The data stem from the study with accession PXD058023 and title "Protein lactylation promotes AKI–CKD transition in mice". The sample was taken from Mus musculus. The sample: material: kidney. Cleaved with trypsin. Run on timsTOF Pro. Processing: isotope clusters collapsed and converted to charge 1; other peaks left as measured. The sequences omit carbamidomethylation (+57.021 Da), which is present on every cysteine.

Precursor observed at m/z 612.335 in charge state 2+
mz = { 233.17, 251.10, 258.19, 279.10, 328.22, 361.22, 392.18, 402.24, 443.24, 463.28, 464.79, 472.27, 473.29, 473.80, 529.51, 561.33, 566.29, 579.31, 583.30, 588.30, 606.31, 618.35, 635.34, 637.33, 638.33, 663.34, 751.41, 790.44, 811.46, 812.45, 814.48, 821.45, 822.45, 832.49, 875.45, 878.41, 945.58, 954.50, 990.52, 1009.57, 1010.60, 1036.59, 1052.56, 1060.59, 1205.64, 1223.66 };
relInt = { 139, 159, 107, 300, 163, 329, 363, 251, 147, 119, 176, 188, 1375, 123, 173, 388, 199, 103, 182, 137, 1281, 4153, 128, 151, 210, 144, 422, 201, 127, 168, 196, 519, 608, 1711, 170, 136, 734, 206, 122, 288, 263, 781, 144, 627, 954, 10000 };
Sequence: YDLK[+86.0368]GSLVSR (0.90)
PTMs: hydroxyisobutyrylation on K4; Elemental formula: C54H90N14O18; Theoretical neutral mass: 1222.6558 Da; Cleavages seen: 6 of 9; Protein's organism: Mus musculus; Residues whose order the peaks leave open: S6-L7, V8-R10
Peak identities: 361.22 (y3), 561.33 (y5), 618.35 (y6), 832.49 (y7), 945.58 (y8), 473.29 (y8^2+), 1060.59 (y9), 279.10 (b2), 392.18 (b3), 606.31 (b4), 663.34 (b5), 814.48 (y7-H2O), 588.30 (b4-H2O), 251.10 (a2), 635.34 (a5), 1223.66 (precursor), 328.22 (int LK[+86.0368])